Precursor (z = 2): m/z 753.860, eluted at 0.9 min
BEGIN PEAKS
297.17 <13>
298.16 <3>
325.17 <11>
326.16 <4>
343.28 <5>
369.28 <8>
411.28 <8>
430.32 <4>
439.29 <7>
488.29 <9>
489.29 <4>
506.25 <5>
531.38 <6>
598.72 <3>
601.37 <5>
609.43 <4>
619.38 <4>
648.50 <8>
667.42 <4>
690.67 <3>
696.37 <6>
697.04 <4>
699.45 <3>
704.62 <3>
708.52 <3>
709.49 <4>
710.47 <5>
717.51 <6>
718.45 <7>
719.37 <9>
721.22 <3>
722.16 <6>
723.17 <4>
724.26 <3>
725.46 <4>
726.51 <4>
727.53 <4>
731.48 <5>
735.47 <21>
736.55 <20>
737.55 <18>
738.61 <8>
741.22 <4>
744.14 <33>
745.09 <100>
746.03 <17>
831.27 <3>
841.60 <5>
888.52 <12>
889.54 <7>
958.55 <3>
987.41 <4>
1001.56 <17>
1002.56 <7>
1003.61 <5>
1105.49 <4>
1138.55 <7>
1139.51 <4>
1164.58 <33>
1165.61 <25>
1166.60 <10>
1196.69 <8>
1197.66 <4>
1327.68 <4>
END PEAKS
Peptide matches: {"[+42.0106]-HYYLGNADEIAAK": "85%"}
Mods: acetylation on the N-terminus; Cleavages seen: 7 of 12; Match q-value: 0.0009; Precursor neutral mass: 1505.705 Da; Stretches of unproven order: G5-N6, A7-D8, I10-K13
Annotated peaks: 531.38 = y5 | 717.51 = y7 | 888.52 = y9 | 1001.56 = y10 | 1164.58 = y11 | 1327.68 = y12 | 343.28 = b2 | 506.25 = b3 | 619.38 = b4 | 1105.49 = b9 | 699.45 = y7-H2O | 325.17 = b2-H2O | 488.29 = b3-H2O | 601.37 = b4-H2O | 958.55 = b8-H2O | 745.09 = precursor-H2O++ | 489.29 = b3-H2O iso1 | 889.54 = y9 iso1 | 1002.56 = y10 iso1 | 1165.61 = y11 iso1

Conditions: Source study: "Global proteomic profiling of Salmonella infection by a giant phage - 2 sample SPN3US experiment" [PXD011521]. Cleaved with trypsin. Recorded on LTQ Orbitrap Velos. The fragment scans are low resolution (about ±0.5 m/z).